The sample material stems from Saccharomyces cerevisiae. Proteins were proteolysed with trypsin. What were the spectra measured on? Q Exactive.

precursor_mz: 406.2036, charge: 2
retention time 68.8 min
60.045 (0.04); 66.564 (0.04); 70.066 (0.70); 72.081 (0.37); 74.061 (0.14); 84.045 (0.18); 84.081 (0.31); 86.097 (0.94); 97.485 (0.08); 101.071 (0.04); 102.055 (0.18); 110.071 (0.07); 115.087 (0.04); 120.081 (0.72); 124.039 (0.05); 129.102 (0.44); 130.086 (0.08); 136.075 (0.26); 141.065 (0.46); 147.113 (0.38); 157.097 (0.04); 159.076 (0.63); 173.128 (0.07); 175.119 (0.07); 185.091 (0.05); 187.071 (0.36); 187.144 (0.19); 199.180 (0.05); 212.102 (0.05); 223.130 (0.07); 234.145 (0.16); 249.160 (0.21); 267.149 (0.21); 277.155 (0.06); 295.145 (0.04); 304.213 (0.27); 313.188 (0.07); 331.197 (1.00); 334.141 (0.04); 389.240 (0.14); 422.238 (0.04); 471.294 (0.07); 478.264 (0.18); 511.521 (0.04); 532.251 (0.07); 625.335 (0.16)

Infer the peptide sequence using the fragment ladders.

For precursor m/z 406.2036 and charge 2+: neutral mass 810.393 Da.

y series, C-terminal residue first, counted from water plus a proton (19.018):
y1 147.113: +128.095 = K
y2 234.145: +87.032 = S
y3 331.197: +97.052 = P
y4 478.264: +147.067 = F
y5 625.335: +147.071 = F
What is left from the last y ion to MH+: 186.06 = a gap that could be W, or A + D, or E + G

b series from the N-terminal end, starting value H+ (1.007):
b ion 187.071: +186.064 = a gap that could be W, or A + D, or E + G
b ion 334.141: +147.070 = F

These singly charged ions give only part of the sequence: [186.064 Da]FFPSK.

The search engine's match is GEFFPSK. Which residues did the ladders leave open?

- GE: calculated 186.064, observed 186.064
Whole peptide: calculated 810.391 Da, measured 810.393.

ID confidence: firm, 99%
Peak labels: immonium S = 60.045; immonium P = 70.066; immonium E-H2O = 84.045; immonium K-NH3 = 84.081; immonium E = 102.055; immonium F = 120.081; y1-H2O = 129.102; y1-NH3 = 130.086; y1 = 147.113; internal PS-CO = 157.097; a2 = 159.076; internal PS = 185.091; b2 = 187.071; y2 = 234.145; internal FF-CO = 267.149; internal FF = 295.145; y3-H2O = 313.188; y3 = 331.197; b3 = 334.141; y4 = 478.264; y5 = 625.335